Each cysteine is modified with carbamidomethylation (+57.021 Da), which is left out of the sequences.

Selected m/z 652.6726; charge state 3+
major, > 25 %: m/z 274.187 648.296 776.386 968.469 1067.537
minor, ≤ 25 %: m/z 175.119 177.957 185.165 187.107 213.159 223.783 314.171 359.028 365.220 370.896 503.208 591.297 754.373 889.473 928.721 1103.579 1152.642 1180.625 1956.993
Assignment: EEREPLVDVIKGSDDVR (0.99)
Elemental formula: C82H138N24O31 | Error: -0.0 ppm | Intensity explained: 88% | Organism: Nitrososphaera viennensis | Order not shown by the fragments: E1-L6, G12-D15
Labelled peaks:
175.12  y1
185.17  internal LV-CO
213.16  internal LV
274.19  y2
314.17  internal VDV
648.30  y6
754.37  b6
776.39  y7
889.47  y8
968.47  b8
1067.54  b9
1103.58  y10
1180.63  b10

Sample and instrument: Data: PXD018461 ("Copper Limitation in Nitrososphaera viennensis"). The sample derives from Nitrososphaera viennensis EN76. Recorded for this sample: strain: EN76; material: cells; treatment: copper limitation (TETA chelator); time: 13 days; extract: TRIzol protein extract. Protease: trypsin. Run on Q Exactive Plus. Fragment peaks have been charge-reduced to 1+ wherever their charge could be determined.